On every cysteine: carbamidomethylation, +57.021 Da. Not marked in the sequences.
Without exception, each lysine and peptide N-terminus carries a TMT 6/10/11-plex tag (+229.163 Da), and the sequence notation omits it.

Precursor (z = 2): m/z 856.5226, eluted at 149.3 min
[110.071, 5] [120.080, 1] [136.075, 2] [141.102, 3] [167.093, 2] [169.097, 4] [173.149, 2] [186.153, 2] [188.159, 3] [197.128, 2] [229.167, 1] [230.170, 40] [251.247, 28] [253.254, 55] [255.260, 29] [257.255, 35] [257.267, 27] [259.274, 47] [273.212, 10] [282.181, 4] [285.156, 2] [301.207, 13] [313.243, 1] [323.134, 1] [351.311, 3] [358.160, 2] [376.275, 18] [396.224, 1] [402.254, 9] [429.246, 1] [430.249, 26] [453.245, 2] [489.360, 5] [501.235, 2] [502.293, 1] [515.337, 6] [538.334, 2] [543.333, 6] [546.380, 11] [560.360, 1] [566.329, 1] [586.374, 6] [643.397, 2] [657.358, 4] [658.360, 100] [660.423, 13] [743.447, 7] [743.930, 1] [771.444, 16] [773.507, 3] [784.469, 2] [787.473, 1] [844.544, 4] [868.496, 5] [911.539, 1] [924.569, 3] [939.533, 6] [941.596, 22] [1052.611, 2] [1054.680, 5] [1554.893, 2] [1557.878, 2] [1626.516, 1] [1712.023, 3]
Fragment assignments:
y1: 376.275
y2: 489.360
y3: 546.380
y4: 660.423
y5: 773.507
y6: 844.544
y7: 941.596
y8: 1054.680
b1: 301.207
b2: 430.249
b3: 543.333
b4: 658.360
b5: 771.444
b6: 868.496
b7: 939.533
b8: 1052.611
y4-NH3: 643.397
y7-NH3: 924.569
a1: 273.212
a2: 402.254
a3: 515.337
a5: 743.447
a7: 911.539
precursor: 1712.023
internal-PA-CO: 141.102
internal-PA: 169.097
internal-IPA: 282.181
internal-ING: 285.156
internal-EID: 358.160
internal-PAIN: 396.224
internal-PAING: 453.245
internal-PAINGL: 566.329
cleaved tag: 230.170
Top candidate: AEIDIPAINGLK
Match confidence: firm
PTMs: only the fixed ones
Calculated mass: 1711.0286 Da
Intensity explained: 56%
Measured neutral mass: 1711.031 Da
Order not fixed by the main ion series: none

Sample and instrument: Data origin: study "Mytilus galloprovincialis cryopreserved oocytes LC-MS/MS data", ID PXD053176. Biological source: Mytilus galloprovincialis. The sample: material: oocytes; multiplexed conditions: seawater control, DMSO 1.5 M, ethylene glycol 1.5 M, each cryoprotectant with flash freezing or monitored slow freezing; fraction: 5. Protease: trypsin. Analysis was carried out on LTQ Orbitrap Elite.